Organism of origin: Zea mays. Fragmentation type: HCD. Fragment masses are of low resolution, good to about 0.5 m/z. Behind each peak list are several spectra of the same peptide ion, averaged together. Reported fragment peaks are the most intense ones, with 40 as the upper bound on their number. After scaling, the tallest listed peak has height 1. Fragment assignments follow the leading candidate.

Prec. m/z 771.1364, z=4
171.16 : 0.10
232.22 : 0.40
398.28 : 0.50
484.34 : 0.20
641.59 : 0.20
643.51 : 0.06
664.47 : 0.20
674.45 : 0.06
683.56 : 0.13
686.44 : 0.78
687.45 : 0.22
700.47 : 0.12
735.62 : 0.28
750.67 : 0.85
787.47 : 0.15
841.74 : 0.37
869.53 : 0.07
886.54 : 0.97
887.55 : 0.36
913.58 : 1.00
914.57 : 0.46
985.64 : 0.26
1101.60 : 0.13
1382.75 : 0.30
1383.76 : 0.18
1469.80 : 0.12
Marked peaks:
232.22	y2
484.34	y4
686.44	y6
886.54	y8
985.64	y9
643.51	y12++
1382.75	y13
1469.80	y14
735.62	y14++
913.58	b7
750.67	b13++
869.53	y8-NH3
641.59	b11-H2O++
841.74	b15-H2O++
687.45	y6 13C
887.55	y8 13C
914.57	b7 13C
1383.76	y13 13C
ID: ERYTIHLPTSTAELSPGQDVTVTTHDGR, probable, 90%
PTMs: none